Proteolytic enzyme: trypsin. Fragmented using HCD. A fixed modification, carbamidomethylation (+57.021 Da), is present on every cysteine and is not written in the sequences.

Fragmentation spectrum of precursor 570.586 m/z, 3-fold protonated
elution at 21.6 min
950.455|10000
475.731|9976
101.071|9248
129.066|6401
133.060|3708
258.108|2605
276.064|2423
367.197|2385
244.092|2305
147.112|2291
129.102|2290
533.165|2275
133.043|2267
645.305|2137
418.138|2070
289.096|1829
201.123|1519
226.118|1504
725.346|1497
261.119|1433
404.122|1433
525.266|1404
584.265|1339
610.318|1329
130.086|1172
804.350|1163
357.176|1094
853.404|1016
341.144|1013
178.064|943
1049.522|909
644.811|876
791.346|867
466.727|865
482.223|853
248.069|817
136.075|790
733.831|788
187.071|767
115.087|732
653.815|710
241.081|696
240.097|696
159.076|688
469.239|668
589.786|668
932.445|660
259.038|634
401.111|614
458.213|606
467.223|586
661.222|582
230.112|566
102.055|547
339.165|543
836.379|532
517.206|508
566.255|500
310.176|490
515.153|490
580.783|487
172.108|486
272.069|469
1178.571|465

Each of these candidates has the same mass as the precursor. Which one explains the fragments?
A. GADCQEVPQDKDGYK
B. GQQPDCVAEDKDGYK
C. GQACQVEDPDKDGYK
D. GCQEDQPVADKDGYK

Which one? A, GADCQEVPQDKDGYK. Matched b and y ions: 20 for A, 6 for B, 6 for C and 6 for D.

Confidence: 0.99
Annotation: 101.071 [a2] | 102.055 [Imm-E] | 129.066 [b2] | 129.102 [y1-H2O] | 130.086 [y1-NH3] | 133.043 [Imm-C(cam)] | 136.075 [Imm-Y] | 147.112 [y1] | 159.076 [int AD-CO] | 187.071 [int AD] | 226.118 [int PQ] | 230.112 [int QE-CO] | 240.097 [int QE-H2O] | 244.092 [b3] | 248.069 [int DC-CO] | 258.108 [int QE] | 276.064 [int DC] | 289.096 [int CQ] | 310.176 [y2] | 339.165 [int QEV-H2O] | 341.144 [int PQD] | 357.176 [int QEV] | 367.197 [y3] | 404.122 [b4] | 418.138 [int CQE] | 466.727 [y8-H2O 2+] | 467.223 [y8-NH3 2+] | 469.239 [int PQDK] | 475.731 [y8 2+] | 482.223 [y4] | 515.153 [b5-NH3] | 517.206 [int CQEV] | 525.266 [y9 2+] | 533.165 [int DCQE] | 580.783 [y10-H2O 2+] | 584.265 [int PQDKD] | 589.786 [y10 2+] | 610.318 [y5] | 644.811 [y11-H2O 2+] | 645.305 [y11-NH3 2+] | 653.815 [y11 2+] | 661.222 [b6] | 725.346 [y6] | 733.831 [y12 2+] | 791.346 [y13 2+] | 836.379 [y7-NH3] | 853.404 [y7] | 932.445 [y8-H2O] | 950.455 [y8] | 1049.522 [y9] | 1178.571 [y10]